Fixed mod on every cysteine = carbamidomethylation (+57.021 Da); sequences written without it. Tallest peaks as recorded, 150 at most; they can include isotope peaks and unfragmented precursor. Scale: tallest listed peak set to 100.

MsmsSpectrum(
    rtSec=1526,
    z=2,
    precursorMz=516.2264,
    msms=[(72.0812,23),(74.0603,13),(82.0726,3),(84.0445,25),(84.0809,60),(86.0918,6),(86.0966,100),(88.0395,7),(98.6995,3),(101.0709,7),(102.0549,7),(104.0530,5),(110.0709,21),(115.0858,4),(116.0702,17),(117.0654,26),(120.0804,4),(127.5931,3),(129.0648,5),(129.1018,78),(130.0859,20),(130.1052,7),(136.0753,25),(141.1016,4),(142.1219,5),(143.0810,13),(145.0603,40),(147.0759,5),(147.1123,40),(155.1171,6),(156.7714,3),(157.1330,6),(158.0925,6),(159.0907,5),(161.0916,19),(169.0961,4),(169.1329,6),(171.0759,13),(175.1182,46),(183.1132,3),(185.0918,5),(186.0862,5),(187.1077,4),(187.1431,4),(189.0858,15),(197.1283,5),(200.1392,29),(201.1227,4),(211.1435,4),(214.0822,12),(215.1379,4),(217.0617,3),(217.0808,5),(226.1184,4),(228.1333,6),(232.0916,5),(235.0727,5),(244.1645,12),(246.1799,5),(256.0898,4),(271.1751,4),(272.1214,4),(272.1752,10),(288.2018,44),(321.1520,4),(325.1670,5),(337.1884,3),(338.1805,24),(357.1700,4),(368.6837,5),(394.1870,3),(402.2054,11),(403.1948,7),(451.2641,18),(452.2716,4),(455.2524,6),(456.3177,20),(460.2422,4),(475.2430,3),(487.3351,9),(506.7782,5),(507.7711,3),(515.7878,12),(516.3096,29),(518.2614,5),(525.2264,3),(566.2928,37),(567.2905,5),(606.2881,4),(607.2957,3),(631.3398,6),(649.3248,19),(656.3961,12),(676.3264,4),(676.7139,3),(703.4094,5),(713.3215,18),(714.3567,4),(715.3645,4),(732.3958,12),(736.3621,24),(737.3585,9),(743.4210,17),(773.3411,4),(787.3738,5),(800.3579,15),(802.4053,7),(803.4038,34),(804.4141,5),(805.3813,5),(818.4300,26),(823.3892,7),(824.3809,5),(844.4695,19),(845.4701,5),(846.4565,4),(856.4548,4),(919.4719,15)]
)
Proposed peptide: SGSSM[+15.9949]DIYR
Reliability: 99%
Chemical formula: C41H66N12O17S
Share of listed intensity explained: 31%
Backbone bonds with an ion: 7 of 8
Measured neutral mass: 1030.438 Da
Fragment annotation: 175.1182: y1; 338.1805: y2; 451.2641: y3; 566.2928: y4; 713.3215: y5; 357.1700: y5^2; 800.3579: y6; 145.0603: b2; 232.0916: b3; 158.0925: y1-NH3; 321.1520: y2-NH3; 649.3248: y5-CH4SO; 325.1670: y5-CH4SO^2; 736.3621: y6-CH4SO; 823.3892: y7-CH4SO; 214.0822: b3-H2O; 117.0654: a2; 86.0966: L/I immonium; 88.0395: D immonium; 104.0530: M immonium; 136.0753: Y immonium; 452.2716: y3 isotope

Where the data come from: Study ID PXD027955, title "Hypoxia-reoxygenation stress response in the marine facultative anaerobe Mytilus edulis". The biological source of the sample is Mytilus edulis. Recorded for this sample: material: digestive gland mitochondria; extract: phosphoprotein enrichment; treatment: normoxic control. The protease used was trypsin. The instrument in this experiment was Q Exactive.